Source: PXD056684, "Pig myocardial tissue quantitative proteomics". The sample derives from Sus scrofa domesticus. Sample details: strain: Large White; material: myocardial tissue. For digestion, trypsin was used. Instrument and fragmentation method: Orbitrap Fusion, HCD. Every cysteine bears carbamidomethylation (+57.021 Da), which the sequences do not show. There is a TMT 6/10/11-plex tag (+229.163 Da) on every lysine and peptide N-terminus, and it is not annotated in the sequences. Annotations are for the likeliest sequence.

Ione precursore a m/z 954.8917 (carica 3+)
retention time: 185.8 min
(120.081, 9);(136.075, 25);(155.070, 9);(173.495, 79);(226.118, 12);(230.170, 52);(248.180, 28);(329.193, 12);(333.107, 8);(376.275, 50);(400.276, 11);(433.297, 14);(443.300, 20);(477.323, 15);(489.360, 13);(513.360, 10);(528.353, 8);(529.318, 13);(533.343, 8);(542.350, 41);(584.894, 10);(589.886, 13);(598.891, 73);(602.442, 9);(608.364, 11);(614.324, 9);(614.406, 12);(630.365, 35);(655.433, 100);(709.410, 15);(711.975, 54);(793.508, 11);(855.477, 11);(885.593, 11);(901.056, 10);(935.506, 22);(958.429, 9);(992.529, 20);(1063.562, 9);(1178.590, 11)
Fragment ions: 376.28 -> y1 +K, 477.32 -> y2 +T, 608.36 -> y3 +M, 709.41 -> y4 +T, 935.51 -> y6 +PE, 992.53 -> y7 +G, 1063.56 -> y8 +A, 1178.59 -> y9 +D, 885.59 -> b4, 443.30 -> b4^2+, 542.35 -> b6^2+ +PT, 598.89 -> b7^2+ +L, 655.43 -> b8^2+ +L, 711.98 -> b9^2+ +L, 793.51 -> b10^2+ +Y, 533.34 -> b6-H2O^2+, 589.89 -> b7-H2O^2+, 226.12 -> internal QP, 136.08 -> Imm-Y, 230.17 -> whole tag
ID: KIGQPTLLLYVDAGPETMTK
Est. probability: 99%
Chemical formula: C122[13C]12H223N26[15N]3O36S; Theoretical neutral mass: 2861.6545 Da; Mass error: -0.4 ppm; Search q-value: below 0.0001